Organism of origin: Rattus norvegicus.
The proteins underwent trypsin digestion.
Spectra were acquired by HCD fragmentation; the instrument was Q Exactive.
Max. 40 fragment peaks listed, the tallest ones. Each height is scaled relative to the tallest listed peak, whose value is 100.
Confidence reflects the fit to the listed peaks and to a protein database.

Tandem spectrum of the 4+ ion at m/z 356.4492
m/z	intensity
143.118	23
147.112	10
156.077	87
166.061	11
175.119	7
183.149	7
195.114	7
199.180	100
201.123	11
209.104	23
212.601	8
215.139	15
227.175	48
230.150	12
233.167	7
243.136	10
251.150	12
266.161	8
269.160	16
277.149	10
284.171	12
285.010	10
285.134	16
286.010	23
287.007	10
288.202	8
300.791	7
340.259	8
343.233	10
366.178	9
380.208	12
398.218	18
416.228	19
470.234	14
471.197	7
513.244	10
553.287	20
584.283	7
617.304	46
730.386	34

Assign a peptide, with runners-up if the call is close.
1. TKIEGLDIHFIH (prob. 0.99)

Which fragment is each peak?
y1+ at 156.077 | y2+ at 269.160 | y3+ at 416.228 | y4+ at 553.287 | y4++ at 277.149 | b2+ at 230.150 | b3+ at 343.233 | y2-H2O+ at 251.150 | y3-H2O+ at 398.218 | internal DIH at 366.178 | internal DIHF at 513.244